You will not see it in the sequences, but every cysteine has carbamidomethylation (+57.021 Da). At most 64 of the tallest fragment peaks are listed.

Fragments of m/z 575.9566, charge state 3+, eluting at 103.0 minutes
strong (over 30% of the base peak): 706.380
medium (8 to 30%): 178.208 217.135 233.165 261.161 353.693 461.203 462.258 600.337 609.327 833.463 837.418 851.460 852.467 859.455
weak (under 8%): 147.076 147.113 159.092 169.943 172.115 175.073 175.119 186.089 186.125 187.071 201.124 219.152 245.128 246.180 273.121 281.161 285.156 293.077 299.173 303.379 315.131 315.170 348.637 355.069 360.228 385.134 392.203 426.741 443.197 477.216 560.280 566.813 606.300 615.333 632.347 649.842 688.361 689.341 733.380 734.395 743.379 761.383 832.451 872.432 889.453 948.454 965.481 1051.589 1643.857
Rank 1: LFVTNGEQMPFSEVK
ID confidence: 0.99
PTMs: none; Formula: C78H120N18O24S; Calculated mass: 1724.8444 Da; Precursor mass error: +2.1 ppm; Intensity explained: 56%; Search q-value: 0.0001; Order taken from the database: L1-F2, T4-G6, S12-E13
Fragment annotation: y1 = 147.113 | y2 = 246.180 | y4 = 462.258 | y5 = 609.327 | y6 = 706.380 | y6²⁺ = 353.693 | y7 = 837.418 | y8 = 965.481 | b2 = 261.161 | b3 = 360.228 | b6 = 632.347 | b7 = 761.383 | b8 = 889.453 | y6-H2O = 688.361 | y6-NH3 = 689.341 | y8-NH3 = 948.454 | b7-H2O = 743.379 | a2 = 233.165 | internal-GE = 187.071 | internal-VT = 201.124 | internal-PF-CO = 217.135 | internal-PF = 245.128 | internal-TNG = 273.121 | internal-GEQ = 315.131 | internal-VTN = 315.170 | internal-PFSE = 461.203

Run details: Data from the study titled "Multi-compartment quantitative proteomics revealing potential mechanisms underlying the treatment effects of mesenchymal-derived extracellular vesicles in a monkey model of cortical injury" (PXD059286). Organism of origin: Macaca mulatta. Conditions of this sample: material: depleted plasma; health: cortical injury of primary motor cortex; time: 14 days after injury (before second infusion). Digestion enzyme: trypsin. These are HCD spectra acquired on Orbitrap Fusion Lumos.